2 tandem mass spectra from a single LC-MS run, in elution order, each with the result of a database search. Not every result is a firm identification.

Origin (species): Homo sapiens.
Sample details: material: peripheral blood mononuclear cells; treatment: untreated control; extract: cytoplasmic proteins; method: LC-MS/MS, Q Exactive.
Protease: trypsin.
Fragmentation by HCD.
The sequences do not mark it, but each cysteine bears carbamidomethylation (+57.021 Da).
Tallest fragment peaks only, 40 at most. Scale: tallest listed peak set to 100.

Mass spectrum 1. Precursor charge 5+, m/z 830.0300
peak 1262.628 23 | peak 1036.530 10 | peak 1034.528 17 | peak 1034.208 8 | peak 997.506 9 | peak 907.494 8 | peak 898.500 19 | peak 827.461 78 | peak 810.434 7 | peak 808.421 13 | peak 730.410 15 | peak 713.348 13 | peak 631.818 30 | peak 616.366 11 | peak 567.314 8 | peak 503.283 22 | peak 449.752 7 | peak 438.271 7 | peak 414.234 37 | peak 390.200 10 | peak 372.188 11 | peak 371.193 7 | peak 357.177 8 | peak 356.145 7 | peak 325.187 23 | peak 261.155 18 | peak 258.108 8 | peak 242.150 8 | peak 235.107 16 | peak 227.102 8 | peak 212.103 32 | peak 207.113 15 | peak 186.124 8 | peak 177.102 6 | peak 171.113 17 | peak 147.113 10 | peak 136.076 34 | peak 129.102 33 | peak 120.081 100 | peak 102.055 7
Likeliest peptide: IGAEVYHNLKN[+0.9840]VIKEKYGKDATNVGDEGGFAPNILENK
Est. probability: 35%
Close rivals: IGAEVYHNLKNVIKEKYGKDATN[+0.9840]VGDEGGFAPNILENK [35%]; IGAEVYHNLKNVIKEKYGKDATNVGDEGGFAPNILENK isolated at M+1 [10%]
What each peak is (best match): 102.06 (immonium E); 120.08 (immonium F); 129.10 (y1-H2O); 136.08 (immonium Y); 147.11 (y1); 171.11 (b2); 186.12 (internal-GK); 212.10 (internal-PN); 242.15 (b3); 258.11 (internal-GAE); 261.16 (y2); 325.19 (internal-PNI); 357.18 (internal-LEN); 371.19 (b4); 372.19 (y3-H2O); 390.20 (y3); 414.23 (y7^2+); 438.27 (internal-PNIL); 449.75 (y8^2+); 503.28 (y4); 567.31 (internal-PNILE); 616.37 (y5); 730.41 (y6); 810.43 (y7-NH3); 827.46 (y7); 898.50 (y8); 997.51 (b9); 1034.53 (b29^3+)

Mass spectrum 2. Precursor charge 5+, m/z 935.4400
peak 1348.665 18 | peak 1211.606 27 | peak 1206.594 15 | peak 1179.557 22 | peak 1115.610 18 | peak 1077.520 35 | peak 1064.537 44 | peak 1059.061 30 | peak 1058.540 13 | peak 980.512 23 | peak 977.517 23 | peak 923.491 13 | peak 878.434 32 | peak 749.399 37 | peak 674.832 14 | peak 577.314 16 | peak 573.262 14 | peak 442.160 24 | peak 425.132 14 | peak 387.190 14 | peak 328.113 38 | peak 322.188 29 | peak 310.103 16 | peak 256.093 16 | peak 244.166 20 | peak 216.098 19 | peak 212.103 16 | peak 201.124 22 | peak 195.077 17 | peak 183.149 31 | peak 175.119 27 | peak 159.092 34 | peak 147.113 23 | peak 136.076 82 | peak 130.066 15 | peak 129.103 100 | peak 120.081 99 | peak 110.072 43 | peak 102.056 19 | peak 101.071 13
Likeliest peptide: NPDDITNEEYGEFYKSLTNDWEDHLAVKHFSVEGQLEFR isolated at M+1
Est. probability: 85%
Close rivals: -
Monoisotopic mass: 4671.1466 Da; Share of listed intensity explained: 61%
What each peak is: 101.07 (immonium Q); 102.06 (immonium E); 110.07 (immonium H); 120.08 (immonium F); 136.08 (immonium Y); 159.09 (immonium W); 175.12 (y1); 195.08 (b2-NH3); 201.12 (internal-SL); 212.10 (b2); 216.10 (internal-TN); 310.10 (b3-NH3); 322.19 (y2); 328.11 (internal-PDD); 425.13 (b4-NH3); 442.16 (b4); 674.83 (y11^2+); 749.40 (y6); 878.43 (y7); 1064.54 (y9); 1211.61 (y10); 1348.67 (y11)